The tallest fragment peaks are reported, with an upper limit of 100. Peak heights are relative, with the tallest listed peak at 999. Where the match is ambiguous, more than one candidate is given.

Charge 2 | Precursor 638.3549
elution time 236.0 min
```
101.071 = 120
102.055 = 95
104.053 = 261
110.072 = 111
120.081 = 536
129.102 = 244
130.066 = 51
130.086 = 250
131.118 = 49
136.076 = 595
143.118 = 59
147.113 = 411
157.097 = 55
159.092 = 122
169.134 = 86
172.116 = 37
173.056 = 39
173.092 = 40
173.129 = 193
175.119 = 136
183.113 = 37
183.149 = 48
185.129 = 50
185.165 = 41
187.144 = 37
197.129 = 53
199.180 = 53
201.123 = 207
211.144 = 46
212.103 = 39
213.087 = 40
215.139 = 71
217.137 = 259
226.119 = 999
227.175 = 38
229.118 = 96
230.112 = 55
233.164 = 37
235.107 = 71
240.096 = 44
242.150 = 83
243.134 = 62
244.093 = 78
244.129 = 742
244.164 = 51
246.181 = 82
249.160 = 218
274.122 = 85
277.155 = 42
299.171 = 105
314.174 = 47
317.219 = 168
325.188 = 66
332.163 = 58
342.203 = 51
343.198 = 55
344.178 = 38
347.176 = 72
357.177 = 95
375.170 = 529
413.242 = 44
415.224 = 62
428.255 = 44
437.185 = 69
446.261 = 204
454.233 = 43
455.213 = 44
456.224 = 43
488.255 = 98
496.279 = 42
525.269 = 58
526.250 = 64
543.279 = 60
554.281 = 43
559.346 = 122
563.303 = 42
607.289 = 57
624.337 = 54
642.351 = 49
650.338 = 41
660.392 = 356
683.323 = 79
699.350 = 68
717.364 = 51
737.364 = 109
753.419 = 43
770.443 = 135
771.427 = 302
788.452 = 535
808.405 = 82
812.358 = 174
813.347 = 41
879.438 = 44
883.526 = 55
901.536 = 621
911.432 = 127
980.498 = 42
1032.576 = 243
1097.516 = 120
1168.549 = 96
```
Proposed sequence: [+43.0058]-SLMIQTLEAVK
Probability: 0.99
Elemental formula: C55H98N14O18S
Share of listed intensity explained: 56%
Backbone bonds with an ion: 9 of 10
Source protein: Small ribosomal subunit protein uS7m (MRPS7, Q9Y2R9)
Precursor neutral mass: 1274.695 Da
Residues the ladder does not order: S1-L2
Assigned peaks:
m/z 101.07: immonium Q
m/z 102.06: immonium E
m/z 104.05: immonium M
m/z 129.10: y1-H2O
m/z 130.09: y1-NH3
m/z 147.11: y1
m/z 187.14: internal-TL-CO
m/z 197.13: internal-TL-H2O
m/z 212.10: internal-QT-H2O
m/z 215.14: internal-TL
m/z 226.12: b2-H2O
m/z 230.11: internal-QT
m/z 242.15: internal-IQ
m/z 243.13: internal-LE
m/z 244.13: b2
m/z 246.18: y2
m/z 317.22: y3
m/z 325.19: internal-IQT-H2O
m/z 343.20: internal-IQT
m/z 347.18: a3
m/z 375.17: b3
m/z 413.24: internal-LEAV
m/z 428.26: y4-H2O
m/z 446.26: y4
m/z 488.26: b4
m/z 559.35: y5
m/z 660.39: y6
m/z 699.35: b6-H2O
m/z 717.36: b6
m/z 770.44: y7-H2O
m/z 771.43: y7-NH3
m/z 788.45: y7
m/z 883.53: y8-H2O
m/z 901.54: y8
m/z 1032.58: y9

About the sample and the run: The sample under study is from Homo sapiens. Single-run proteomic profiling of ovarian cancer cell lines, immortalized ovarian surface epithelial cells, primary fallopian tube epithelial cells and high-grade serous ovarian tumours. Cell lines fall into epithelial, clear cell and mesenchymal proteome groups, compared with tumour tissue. Conditions of this sample: material: cell line; strain: SNU119. Enzyme: trypsin. The fragments were produced by HCD.